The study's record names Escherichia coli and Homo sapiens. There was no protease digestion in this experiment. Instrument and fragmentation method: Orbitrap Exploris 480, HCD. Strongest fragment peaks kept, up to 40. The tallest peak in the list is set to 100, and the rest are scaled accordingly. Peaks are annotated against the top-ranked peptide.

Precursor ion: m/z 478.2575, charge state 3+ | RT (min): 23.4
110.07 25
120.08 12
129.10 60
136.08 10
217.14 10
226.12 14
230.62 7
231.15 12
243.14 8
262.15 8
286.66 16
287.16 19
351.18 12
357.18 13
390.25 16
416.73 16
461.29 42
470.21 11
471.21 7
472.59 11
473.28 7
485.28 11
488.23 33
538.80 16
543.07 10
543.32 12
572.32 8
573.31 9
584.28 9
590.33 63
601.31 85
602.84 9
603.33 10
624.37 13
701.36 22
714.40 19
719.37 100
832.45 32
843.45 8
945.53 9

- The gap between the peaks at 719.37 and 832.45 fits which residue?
  Gap of 113.08 observed, consistent with residue mass 113.08 for leucine or isoleucine (L/I).

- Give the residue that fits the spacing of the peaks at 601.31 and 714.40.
  The spacing of 113.09 matches leucine or isoleucine (L/I), whose residue mass is 113.08.

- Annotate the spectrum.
  231.15 (y4++), 262.15 (y2), 286.66 (y5-H2O++), 351.18 (y6-H2O++), 357.18 (b4), 390.25 (y3), 416.73 (y7++), 461.29 (y4), 471.21 (b5-NH3), 473.28 (y8++), 485.28 (int. EAKR), 488.23 (b5), 538.80 (y9++), 572.32 (y5-H2O), 573.31 (a6), 590.33 (y5), 601.31 (b6), 602.84 (y10++), 701.36 (y6-H2O), 714.40 (b7), 719.37 (y6), 832.45 (y7), 843.45 (b8), 945.53 (y8)

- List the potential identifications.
  GGNKMIIEEAKRS 99%

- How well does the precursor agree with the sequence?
  Calculation gives m/z 478.2574, hence an error of +0.2 ppm.

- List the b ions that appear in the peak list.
  b4, b5, b6, b7 and b8.

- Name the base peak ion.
  m/z 719.37: y6, the last 6 residues (EEAKRS), charge 1+.

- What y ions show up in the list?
  y2, y3, y4, y5, y6, y7, y8, y9 and y10.